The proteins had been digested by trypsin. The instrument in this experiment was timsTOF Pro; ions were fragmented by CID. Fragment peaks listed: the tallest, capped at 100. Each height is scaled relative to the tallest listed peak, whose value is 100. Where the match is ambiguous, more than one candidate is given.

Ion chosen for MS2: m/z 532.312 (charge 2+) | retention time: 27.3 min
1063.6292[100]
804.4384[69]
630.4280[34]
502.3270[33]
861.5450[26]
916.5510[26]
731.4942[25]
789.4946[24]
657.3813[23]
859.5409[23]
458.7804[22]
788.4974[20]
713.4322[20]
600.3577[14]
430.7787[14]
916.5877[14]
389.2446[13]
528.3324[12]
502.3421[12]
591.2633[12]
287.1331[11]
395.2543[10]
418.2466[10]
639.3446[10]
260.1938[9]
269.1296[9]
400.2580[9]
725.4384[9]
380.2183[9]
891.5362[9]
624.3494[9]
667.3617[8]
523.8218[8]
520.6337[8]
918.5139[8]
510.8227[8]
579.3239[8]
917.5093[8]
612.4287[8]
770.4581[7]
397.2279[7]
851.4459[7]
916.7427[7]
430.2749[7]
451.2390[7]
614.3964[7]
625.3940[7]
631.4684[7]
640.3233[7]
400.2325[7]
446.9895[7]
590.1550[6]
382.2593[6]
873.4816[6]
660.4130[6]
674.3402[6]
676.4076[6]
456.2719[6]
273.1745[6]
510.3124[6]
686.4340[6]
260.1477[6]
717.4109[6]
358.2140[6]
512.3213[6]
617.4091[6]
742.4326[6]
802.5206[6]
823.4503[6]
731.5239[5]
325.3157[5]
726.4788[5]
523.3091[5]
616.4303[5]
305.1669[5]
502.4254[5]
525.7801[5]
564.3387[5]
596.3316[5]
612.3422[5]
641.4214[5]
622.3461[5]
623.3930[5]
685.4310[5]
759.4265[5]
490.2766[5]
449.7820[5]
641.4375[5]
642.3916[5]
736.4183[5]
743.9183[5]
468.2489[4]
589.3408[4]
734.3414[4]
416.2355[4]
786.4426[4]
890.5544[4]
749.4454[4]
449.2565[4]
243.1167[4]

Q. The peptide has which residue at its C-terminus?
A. The residue is lysine (K).

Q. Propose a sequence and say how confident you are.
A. FGAGTKLELK - 99%

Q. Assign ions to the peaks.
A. 260.1938 = y2; 358.2140 = internal AGTK; 389.2446 = y3; 400.2580 = internal GTKL; 430.2749 = y8^2+; 449.7820 = y9-H2O^2+; 458.7804 = y9^2+; 502.3270 = y4; 523.3091 = p-H2O^2+; 630.4280 = y5; 657.3813 = b7-H2O; 788.4974 = y7; 804.4384 = b8; 859.5409 = y8; 916.5510 = y9; 917.5093 = b9; 918.5139 = b9 iso1; 1063.6292 = p

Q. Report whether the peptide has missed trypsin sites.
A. 1, namely after K6.

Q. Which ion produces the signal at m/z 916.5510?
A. At m/z 916.5510: y9, corresponding to the last 9 residues (GAGTKLELK), charge 1+.

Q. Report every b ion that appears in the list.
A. b8 and b9.